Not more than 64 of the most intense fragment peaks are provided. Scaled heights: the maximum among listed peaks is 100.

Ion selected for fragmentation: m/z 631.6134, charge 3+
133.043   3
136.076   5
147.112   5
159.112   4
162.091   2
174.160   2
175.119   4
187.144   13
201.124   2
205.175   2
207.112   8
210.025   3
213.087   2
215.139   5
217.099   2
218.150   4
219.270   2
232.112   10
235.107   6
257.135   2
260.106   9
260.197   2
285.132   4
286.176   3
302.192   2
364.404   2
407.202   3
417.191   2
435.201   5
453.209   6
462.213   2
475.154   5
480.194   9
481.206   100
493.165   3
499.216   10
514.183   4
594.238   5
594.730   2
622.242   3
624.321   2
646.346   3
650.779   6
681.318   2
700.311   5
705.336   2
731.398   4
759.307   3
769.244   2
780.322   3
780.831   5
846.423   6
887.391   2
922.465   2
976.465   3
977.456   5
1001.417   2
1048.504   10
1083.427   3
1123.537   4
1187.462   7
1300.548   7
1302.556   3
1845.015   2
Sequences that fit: {"FSVC(cam)VLGDQQHC(cam)DEAK": "almost certain"}
Modified residues: carbamidomethylation on C4 and carbamidomethylation on C12 | Error: -0.5 ppm | Intensity explained: 24% | From protein: Large ribosomal subunit protein uL1 (RPL10A, P62906) | Protein positions: 63-78 | Neutral mass: 1891.818 Da
Annotation: 147.11 [y(1)], 218.15 [y(2)], 462.21 [y(4)], 622.24 [y(5)], 759.31 [y(6)], 1187.46 [y(10)], 594.24 [y(10) 2+], 1300.55 [y(11)], 650.78 [y(11) 2+], 700.31 [y(12) 2+], 780.32 [y(13) 2+], 235.11 [b(2)], 201.12 [y(2)-NH3], 499.22 [y(8)-H2O 2+], 217.10 [b(2)-H2O], 207.11 [a(2)], 133.04 [immonium C(cam)], 780.83 [y(13) 2+ 13C]

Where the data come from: The sample was taken from Homo sapiens. Sample conditions: strain: Saos-2; material: cells; genotype: adenoviral overexpression of DNp73beta; extract: co-immunoprecipitate. Protein cleavage by trypsin. These are HCD spectra acquired on Q Exactive HF.